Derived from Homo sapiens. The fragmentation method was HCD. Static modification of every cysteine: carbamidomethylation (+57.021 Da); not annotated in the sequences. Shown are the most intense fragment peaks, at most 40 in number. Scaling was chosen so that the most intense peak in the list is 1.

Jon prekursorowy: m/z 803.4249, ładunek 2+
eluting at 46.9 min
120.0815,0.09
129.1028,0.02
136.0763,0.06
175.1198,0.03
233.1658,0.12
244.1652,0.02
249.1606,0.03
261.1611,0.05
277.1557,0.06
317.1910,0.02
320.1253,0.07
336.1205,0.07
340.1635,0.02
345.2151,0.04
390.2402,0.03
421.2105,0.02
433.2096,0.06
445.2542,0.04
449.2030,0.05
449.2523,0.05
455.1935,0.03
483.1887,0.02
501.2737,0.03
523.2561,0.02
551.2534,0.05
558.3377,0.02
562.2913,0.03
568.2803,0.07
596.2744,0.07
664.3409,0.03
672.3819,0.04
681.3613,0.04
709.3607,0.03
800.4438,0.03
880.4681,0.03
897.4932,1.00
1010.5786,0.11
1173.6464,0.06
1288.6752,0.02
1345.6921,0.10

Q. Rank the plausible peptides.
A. LFGDYLPQNIQAAR [99%]

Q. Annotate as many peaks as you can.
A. 120.0815 is immonium F; 136.0763 is immonium Y; 175.1198 is y_1; 233.1658 is a_2; 249.1606 is internal-YL-CO; 261.1611 is b_2; 277.1557 is internal-YL; 317.1910 is y_3; 320.1253 is internal-FGD; 336.1205 is internal-GDY; 340.1635 is internal-PQN; 433.2096 is b_4; 445.2542 is y_4; 449.2030 is internal-GDYL; 449.2523 is y_8 2+; 483.1887 is internal-FGDY; 558.3377 is y_5; 568.2803 is a_5; 596.2744 is b_5; 664.3409 is y_12-H2O 2+; 672.3819 is y_6; 681.3613 is a_6; 709.3607 is b_6; 800.4438 is y_7; 880.4681 is y_8-NH3; 897.4932 is y_8; 1010.5786 is y_9; 1173.6464 is y_10; 1288.6752 is y_11; 1345.6921 is y_12

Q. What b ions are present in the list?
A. b2, b4, b5 and b6.

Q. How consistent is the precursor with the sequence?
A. The calculated m/z is 803.4228, so the error is +2.6 ppm.

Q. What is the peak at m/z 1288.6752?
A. Identity of m/z 1288.6752: y_11 - the last 11 residues (DYLPQNIQAAR), charge 1+.